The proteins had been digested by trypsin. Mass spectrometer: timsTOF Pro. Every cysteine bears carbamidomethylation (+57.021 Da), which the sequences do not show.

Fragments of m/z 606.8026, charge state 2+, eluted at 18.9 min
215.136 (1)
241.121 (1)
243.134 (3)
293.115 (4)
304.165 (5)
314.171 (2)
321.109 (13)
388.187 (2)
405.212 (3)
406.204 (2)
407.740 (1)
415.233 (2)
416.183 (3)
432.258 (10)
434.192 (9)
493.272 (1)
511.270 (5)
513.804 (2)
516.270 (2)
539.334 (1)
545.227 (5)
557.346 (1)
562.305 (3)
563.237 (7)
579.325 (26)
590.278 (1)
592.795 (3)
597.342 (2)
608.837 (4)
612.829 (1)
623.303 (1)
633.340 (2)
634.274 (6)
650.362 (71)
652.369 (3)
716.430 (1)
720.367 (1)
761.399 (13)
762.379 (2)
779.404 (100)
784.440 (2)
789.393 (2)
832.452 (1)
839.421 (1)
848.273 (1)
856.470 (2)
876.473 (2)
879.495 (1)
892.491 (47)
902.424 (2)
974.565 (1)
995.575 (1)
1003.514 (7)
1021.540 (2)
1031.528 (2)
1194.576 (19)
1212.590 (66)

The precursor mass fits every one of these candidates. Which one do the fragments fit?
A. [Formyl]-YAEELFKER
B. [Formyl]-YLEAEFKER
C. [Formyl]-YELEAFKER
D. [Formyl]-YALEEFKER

Option: C; peptide: [Formyl]-YELEAFKER. Matches among the b and y ions: 6 for A, 8 for B, 12 for C and 6 for D.

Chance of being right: 85%
Fragment annotation:
y2 304.17
y3 432.26
y4 579.33
y5 650.36
y6 779.40
y7 892.49
y8 1021.54
y8^2 511.27
b2 321.11
b3 434.19
b4 563.24
b5 634.27
y3-NH3 415.23
y4-NH3 562.31
y5-NH3 633.34
y6-H2O 761.40
y6-NH3 762.38
y8-H2O 1003.51
b3-H2O 416.18
b4-H2O 545.23
a2 293.12
a3 406.20
parent 1212.59
int EL 243.13
int LEA 314.17
int FKE 405.21